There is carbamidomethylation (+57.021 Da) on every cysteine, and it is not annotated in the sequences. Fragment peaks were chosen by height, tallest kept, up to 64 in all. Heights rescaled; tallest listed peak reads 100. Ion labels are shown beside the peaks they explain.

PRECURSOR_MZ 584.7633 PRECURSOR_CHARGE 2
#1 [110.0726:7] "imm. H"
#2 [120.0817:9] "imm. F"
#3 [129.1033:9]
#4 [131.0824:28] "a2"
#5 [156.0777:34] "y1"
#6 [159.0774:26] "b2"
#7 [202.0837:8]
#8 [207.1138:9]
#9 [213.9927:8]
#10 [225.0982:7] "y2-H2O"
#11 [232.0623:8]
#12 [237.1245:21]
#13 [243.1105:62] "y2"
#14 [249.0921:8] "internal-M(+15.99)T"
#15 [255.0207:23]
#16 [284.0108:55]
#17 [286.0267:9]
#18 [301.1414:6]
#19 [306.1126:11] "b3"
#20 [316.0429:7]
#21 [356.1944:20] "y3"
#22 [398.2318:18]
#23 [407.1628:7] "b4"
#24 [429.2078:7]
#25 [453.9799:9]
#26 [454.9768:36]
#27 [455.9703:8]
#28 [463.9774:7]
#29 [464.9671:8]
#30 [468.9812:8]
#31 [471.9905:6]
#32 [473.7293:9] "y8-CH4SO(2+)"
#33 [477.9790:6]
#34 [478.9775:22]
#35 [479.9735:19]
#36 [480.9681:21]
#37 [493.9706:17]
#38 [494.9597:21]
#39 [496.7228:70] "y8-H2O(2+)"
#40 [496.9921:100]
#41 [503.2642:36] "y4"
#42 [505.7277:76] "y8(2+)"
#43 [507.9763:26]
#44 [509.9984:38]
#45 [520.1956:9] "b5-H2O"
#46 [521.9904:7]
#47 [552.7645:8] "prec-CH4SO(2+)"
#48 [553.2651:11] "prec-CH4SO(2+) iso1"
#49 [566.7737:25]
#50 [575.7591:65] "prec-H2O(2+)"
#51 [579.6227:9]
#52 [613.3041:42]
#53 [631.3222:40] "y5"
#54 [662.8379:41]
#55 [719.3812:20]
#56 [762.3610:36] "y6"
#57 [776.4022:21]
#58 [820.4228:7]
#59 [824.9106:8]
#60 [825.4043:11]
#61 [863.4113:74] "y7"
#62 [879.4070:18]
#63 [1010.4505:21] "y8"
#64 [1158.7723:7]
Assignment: SAM(+15.99)TMQFISH (prob. 99%)
Molecular formula: C49H77N13O16S2 | Matched intensity: 47% | Cleavages seen: 8 of 9 | Neutral mass: 1167.512 Da

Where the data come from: Origin (species): Homo sapiens. Acquired with HCD fragmentation.